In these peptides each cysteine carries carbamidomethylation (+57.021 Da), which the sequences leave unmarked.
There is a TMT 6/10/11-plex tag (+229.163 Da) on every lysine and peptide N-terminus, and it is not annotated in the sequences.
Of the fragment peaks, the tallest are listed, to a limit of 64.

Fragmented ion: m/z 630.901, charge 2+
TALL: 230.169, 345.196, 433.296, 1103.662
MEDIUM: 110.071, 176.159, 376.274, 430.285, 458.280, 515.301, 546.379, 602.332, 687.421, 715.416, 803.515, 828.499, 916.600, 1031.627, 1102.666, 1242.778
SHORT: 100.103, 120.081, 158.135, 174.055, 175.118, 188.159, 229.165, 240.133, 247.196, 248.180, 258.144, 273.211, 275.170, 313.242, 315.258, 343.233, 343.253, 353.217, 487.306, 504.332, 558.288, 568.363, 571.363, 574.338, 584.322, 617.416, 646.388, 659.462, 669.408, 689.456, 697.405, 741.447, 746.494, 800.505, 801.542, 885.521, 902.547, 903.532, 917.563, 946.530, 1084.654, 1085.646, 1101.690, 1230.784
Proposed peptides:
* DIGSIIGK (prob. 99%)
PTMs: only the fixed ones; Theoretical neutral mass: 1259.7855 Da; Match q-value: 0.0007; Protein: K Homology domain-containing protein (NEMVEDRAFT_v1g236828, A7S1C6); Position in protein: 37-44
Fragment assignments: 376.274 (y1+); 433.296 (y2+); 546.379 (y3+); 659.462 (y4+); 746.494 (y5+); 803.515 (y6+); 916.600 (y7+); 345.196 (b1+); 458.280 (b2+); 515.301 (b3+); 602.332 (b4+); 715.416 (b5+); 828.499 (b6+); 885.521 (b7+); 584.322 (b4-H2O+); 697.405 (b5-H2O+); 430.285 (a2+); 487.306 (a3+); 574.338 (a4+); 687.421 (a5+); 800.505 (a6+); 240.133 (IGS-H2O internal); 258.144 (IGS internal); 230.169 (tag ion)

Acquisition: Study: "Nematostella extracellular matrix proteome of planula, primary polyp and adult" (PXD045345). The sample was prepared from Nematostella vectensis. Sample details: material: decellularized mesoglea (extracellular matrix). The peptides result from digestion with trypsin. Instrument | Q Exactive.